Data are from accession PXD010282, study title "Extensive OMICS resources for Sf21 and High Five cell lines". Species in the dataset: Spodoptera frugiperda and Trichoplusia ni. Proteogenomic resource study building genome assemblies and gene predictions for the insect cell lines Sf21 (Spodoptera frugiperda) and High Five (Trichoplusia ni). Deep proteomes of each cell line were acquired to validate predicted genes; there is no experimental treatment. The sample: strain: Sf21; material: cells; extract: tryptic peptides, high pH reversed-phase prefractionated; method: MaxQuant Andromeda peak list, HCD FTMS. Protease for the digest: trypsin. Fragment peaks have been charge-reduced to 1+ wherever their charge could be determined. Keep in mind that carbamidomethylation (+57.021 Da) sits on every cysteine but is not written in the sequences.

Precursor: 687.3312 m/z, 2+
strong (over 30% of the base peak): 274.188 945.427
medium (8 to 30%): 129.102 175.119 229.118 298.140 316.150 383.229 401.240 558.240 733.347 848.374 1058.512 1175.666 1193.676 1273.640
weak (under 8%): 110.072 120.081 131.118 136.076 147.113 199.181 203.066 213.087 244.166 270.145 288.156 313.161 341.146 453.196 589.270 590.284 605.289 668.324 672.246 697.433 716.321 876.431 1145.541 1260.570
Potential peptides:
1. LN(+0.98)SLPDQSEDVR (99%)
Modified residues: deamidation on N2 | Theoretical neutral mass: 1372.6470 Da | Bond coverage: 9 of 11 | Neutral mass: 1372.648 Da | Order not shown by the fragments: S8-D10
Labelled peaks: 175.119 (y1), 203.066 (int(N(+0.98)S)), 213.087 (int(PD)), 229.118 (b2), 274.188 (y2), 288.156 (a3), 298.140 (b3-H2O), 316.150 (b3), 341.146 (int(PDQ)), 605.289 (y5), 672.246 (int(PDQSED)), 716.321 (y6-NH3), 733.347 (y6), 848.374 (y7), 945.427 (y8), 1058.512 (y9), 1145.541 (y10), 1260.570 (y11)